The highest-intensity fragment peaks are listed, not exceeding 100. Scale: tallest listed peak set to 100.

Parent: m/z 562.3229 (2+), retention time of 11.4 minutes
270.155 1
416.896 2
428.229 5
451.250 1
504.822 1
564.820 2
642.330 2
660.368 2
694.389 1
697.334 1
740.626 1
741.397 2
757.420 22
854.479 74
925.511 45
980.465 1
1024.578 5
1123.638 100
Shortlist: {"VVAPPEVKER": "99%"}
PTMs: none
Elemental formula: C50H86N14O15
Calculated monoisotopic mass: 1122.6397 Da
Precursor mass error: -7.5 ppm
Share of listed intensity explained: 55%
Cleavages seen: 5 of 9
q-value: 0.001
Source protein: Troponin T (mup-2, Q27371)
Protein positions: 38-47
Taxon: Caenorhabditis elegans
Cleavage: one end was not made by the enzyme
Matched peaks: 854.48 (y7), 925.51 (y8), 757.42 (y6), 1024.58 (y9), 660.37 (y5)

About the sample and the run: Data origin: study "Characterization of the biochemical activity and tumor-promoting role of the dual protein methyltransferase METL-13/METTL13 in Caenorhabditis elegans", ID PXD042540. Sample: Caenorhabditis elegans. The study tests whether the C. elegans METTL13 ortholog METL-13 methylates elongation factor EEF-1A at the N-terminal G2 and at K55, as the human enzyme does. EEF-1A was enriched from wild-type and metl-13(tm6870) mutant worm extracts, and its methylation was measured by LC-MS/MS. The protease used was Glu-C.